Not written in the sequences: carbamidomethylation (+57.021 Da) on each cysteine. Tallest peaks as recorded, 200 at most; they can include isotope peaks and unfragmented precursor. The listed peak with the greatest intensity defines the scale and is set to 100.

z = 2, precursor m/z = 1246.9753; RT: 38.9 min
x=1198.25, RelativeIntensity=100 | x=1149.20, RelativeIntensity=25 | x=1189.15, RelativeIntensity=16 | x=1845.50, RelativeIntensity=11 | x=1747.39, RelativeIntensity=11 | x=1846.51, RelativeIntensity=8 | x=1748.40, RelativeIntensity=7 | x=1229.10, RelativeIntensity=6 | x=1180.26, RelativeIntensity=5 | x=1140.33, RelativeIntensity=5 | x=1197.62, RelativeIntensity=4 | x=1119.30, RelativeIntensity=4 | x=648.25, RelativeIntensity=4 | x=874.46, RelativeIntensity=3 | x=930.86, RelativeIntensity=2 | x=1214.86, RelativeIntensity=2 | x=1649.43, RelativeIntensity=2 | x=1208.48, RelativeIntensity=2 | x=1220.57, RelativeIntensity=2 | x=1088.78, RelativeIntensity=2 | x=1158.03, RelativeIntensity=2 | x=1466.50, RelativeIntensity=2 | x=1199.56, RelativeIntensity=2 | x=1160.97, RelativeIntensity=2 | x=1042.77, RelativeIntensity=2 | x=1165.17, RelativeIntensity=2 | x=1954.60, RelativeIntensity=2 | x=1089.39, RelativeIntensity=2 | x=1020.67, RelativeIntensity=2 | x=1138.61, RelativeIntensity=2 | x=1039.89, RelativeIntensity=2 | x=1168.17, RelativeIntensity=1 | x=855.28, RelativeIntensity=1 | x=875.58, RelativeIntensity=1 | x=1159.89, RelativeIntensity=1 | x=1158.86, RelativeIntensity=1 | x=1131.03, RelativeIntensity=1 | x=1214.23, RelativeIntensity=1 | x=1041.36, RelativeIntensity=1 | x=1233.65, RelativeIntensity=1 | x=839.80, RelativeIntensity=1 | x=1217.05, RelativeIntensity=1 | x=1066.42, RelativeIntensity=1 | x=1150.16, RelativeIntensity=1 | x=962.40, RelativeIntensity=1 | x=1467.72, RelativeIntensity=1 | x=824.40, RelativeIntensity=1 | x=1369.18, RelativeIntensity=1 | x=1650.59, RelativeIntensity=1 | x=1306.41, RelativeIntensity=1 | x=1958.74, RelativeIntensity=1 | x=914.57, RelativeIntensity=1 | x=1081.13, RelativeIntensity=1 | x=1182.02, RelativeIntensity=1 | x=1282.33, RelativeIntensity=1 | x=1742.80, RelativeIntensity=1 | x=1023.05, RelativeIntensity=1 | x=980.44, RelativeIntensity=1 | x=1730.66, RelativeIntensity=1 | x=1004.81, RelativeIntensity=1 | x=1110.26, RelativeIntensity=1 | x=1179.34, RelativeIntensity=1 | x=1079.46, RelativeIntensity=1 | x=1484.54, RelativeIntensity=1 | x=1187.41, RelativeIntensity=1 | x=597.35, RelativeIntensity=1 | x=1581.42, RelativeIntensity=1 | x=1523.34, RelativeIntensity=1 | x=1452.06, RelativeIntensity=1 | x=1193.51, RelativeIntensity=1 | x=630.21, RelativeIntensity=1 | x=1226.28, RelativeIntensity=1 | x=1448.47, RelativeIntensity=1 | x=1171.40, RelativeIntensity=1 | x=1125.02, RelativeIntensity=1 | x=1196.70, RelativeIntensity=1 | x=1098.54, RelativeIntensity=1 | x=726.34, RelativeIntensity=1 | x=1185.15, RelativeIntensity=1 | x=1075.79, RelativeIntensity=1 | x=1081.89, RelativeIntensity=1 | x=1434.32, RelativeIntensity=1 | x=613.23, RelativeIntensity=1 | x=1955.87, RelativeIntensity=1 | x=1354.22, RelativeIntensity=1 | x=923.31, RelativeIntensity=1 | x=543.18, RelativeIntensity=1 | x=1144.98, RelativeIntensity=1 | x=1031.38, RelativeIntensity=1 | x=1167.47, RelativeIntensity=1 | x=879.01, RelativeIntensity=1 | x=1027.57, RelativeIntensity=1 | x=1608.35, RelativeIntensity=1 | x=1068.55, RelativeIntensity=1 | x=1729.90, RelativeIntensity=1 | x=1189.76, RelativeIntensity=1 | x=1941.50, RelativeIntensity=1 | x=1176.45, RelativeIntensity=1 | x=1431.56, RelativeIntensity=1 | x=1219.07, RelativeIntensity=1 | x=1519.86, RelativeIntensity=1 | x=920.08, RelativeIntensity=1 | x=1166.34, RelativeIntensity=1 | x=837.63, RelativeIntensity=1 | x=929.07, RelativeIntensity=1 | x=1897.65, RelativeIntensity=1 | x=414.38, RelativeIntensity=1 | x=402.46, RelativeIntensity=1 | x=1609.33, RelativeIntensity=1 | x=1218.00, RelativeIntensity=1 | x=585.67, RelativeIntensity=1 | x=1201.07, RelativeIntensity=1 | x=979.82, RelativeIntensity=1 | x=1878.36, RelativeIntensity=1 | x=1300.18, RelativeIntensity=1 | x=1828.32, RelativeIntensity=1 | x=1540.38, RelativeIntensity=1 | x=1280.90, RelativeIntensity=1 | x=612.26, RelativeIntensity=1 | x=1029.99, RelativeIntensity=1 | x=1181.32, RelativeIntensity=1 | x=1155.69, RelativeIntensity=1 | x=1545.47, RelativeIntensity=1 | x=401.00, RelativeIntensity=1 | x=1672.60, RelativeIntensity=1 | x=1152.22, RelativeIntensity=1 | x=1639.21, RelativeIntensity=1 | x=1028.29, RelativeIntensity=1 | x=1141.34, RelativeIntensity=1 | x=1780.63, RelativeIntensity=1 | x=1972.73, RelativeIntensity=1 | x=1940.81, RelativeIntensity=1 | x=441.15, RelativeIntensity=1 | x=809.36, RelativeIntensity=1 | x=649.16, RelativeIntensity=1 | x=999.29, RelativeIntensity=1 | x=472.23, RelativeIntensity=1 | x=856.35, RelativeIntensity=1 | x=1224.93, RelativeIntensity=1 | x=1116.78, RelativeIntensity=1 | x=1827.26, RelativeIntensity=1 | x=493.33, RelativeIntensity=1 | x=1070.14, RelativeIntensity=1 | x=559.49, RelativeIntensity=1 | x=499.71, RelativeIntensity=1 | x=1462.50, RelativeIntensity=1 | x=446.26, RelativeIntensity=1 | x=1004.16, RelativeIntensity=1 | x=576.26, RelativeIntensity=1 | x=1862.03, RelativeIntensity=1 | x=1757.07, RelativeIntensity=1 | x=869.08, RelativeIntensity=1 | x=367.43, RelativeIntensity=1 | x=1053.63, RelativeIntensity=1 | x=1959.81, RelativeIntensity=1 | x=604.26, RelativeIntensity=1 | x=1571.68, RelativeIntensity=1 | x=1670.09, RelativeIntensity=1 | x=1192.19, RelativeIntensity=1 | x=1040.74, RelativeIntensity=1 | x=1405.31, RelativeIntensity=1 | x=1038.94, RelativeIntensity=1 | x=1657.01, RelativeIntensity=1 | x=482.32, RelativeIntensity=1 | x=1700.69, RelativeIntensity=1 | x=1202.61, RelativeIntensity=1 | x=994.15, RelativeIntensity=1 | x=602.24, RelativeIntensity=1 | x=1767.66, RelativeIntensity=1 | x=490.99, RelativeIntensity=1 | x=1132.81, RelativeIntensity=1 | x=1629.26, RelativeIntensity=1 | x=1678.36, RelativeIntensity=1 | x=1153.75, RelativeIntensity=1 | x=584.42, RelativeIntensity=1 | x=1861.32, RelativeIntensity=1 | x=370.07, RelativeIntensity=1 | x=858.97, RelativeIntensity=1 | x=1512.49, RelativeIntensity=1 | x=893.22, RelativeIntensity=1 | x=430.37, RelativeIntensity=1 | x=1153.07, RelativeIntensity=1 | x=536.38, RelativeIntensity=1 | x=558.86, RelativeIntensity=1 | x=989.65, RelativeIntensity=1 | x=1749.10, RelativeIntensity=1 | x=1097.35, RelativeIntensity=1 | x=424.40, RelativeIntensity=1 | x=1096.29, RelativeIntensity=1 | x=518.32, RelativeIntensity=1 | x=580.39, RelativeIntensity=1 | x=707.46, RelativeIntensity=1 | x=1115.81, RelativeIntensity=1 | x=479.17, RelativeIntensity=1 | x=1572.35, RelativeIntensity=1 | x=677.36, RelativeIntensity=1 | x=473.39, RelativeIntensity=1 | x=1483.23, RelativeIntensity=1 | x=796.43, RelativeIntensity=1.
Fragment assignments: 648.25 b7, 649.16 b7 isotope, 874.46 y15-H3PO4(2+), 930.86 y16-H3PO4(2+), 1088.78 y18(2+), 1198.25 p-H3PO4(2+), 1747.39 y15-H3PO4, 1845.50 y15, 1846.51 y15 isotope
Best candidate: ASSAAFLPS[Phospho]DS[Phospho]EEGEEERPSHT (0.85); alternatively ASSAAFLPS[Phospho]DSEEGEEERPS[Phospho]HT (0.10)
Formula: C96H147N27O47P2; Theoretical neutral mass: 2491.9418 Da; Error: -2.3 ppm; Protein match: Meiosis 1 arrest protein (M1ap, Q9Z0E1); Position in protein: 508-529; Protein's organism: Mus musculus; Order not fixed by the main ion series: A1-A4, A5-L7, P8-T22

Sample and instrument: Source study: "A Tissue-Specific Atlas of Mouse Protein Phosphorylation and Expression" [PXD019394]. Sample from Mus musculus. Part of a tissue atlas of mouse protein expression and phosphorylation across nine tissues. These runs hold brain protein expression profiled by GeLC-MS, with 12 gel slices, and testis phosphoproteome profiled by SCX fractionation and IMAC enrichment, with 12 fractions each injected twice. Sample conditions: run type: fraction series; material: testis; extract: phosphopeptides, SCX-IMAC enrichment; fraction: 6. The proteins were cleaved with trypsin. Instrument: LTQ Orbitrap; fragmentation: CID. Fragment tolerance: 0.5 m/z.